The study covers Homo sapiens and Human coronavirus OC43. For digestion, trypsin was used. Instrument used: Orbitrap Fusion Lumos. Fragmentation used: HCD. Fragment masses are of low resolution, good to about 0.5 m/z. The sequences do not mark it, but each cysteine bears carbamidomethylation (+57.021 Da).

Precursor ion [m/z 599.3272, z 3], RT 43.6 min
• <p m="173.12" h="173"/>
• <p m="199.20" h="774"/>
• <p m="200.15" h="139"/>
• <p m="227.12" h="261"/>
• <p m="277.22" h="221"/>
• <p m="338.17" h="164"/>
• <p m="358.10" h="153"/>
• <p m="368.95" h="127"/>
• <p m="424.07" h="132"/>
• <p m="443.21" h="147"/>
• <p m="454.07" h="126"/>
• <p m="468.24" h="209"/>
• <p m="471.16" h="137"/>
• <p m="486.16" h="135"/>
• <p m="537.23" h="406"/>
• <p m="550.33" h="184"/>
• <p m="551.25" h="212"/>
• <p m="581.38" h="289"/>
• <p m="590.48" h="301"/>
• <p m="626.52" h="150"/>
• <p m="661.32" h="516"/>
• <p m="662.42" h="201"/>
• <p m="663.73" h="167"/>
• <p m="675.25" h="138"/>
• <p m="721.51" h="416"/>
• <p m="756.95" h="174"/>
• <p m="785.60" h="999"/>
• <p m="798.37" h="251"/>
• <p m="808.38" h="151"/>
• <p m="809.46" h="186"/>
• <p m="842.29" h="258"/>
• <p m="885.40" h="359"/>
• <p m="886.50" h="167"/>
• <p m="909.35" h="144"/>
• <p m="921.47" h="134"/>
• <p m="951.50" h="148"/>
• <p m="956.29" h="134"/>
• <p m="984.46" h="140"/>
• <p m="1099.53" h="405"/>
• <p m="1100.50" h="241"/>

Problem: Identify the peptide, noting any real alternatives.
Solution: ILGADNIDVSHPIIYR
Confidence in the match: 0.99
Alternative assignments: none in contention

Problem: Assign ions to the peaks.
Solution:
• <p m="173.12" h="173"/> unassigned
• <p m="199.20" h="774"/> a2
• <p m="200.15" h="139"/> unassigned
• <p m="227.12" h="261"/> b2
• <p m="277.22" h="221"/> unassigned
• <p m="338.17" h="164"/> y2
• <p m="358.10" h="153"/> unassigned
• <p m="368.95" h="127"/> unassigned
• <p m="424.07" h="132"/> unassigned
• <p m="443.21" h="147"/> y7(2+) or y11(3+)
• <p m="454.07" h="126"/> unassigned
• <p m="468.24" h="209"/> unassigned
• <p m="471.16" h="137"/> unassigned
• <p m="486.16" h="135"/> unassigned
• <p m="537.23" h="406"/> unassigned
• <p m="550.33" h="184"/> y9(2+)
• <p m="551.25" h="212"/> unassigned
• <p m="581.38" h="289"/> unassigned
• <p m="590.48" h="301"/> unassigned
• <p m="626.52" h="150"/> unassigned
• <p m="661.32" h="516"/> y5
• <p m="662.42" h="201"/> y5 isotope
• <p m="663.73" h="167"/> y11(2+)
• <p m="675.25" h="138"/> unassigned
• <p m="721.51" h="416"/> y12(2+)
• <p m="756.95" h="174"/> y13(2+)
• <p m="785.60" h="999"/> y14(2+)
• <p m="798.37" h="251"/> y6
• <p m="808.38" h="151"/> unassigned
• <p m="809.46" h="186"/> unassigned
• <p m="842.29" h="258"/> y15(2+)
• <p m="885.40" h="359"/> y7
• <p m="886.50" h="167"/> y7 isotope
• <p m="909.35" h="144"/> unassigned
• <p m="921.47" h="134"/> unassigned
• <p m="951.50" h="148"/> unassigned
• <p m="956.29" h="134"/> unassigned
• <p m="984.46" h="140"/> y8
• <p m="1099.53" h="405"/> y9
• <p m="1100.50" h="241"/> y9 isotope

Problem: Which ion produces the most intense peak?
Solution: The peak at m/z 785.60 is the ion y14(2+), which here means the last 14 residues (GADNIDVSHPIIYR), charge 2+.

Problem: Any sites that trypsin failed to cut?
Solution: None.

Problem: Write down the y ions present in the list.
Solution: y2, y5, y6, y7, y8, y9, y11, y12, y13, y14 and y15.

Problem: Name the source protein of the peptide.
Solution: Protein fem-1 homolog B (FEM1B, Q9UK73, Homo sapiens), residues 335 to 350.